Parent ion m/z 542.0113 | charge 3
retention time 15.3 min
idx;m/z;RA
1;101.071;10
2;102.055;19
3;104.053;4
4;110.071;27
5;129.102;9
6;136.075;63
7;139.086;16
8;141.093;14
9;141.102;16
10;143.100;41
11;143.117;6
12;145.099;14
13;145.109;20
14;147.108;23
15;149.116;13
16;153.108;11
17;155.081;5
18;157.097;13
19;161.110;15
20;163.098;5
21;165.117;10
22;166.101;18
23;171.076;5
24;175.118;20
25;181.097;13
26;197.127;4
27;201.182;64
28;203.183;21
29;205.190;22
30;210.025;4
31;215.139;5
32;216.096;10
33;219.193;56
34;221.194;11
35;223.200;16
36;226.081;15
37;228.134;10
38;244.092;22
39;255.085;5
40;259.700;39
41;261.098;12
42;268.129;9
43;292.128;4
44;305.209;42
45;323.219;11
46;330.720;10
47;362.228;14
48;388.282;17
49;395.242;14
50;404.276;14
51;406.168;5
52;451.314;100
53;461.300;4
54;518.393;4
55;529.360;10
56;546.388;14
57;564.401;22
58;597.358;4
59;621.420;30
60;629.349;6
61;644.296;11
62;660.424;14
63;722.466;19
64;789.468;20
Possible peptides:
1. K(+304.21)INELTGIK(+304.21) - 90%
2. (+304.21)-KINELTGIK(+304.21) - 5%
The fragments leave the site open.
Formula: C59[13C]14H130N18[15N]2O20 | Error: -3.7 ppm | Bonds covered: 7 of 8 | Order not shown by the fragments: K1-I2
Peaks accounted for (best match): [(102.055, "immonium E"), (305.209, "whole tag"), (330.720, "b3++"), (395.242, "b4++"), (451.314, "y1"), (518.393, "a2"), (529.360, "b2-NH3"), (546.388, "b2"), (564.401, "y2"), (621.420, "y3"), (660.424, "b3"), (722.466, "y4"), (789.468, "b4")]

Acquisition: The proteins were cleaved with trypsin. Acquisition instrument: Q Exactive.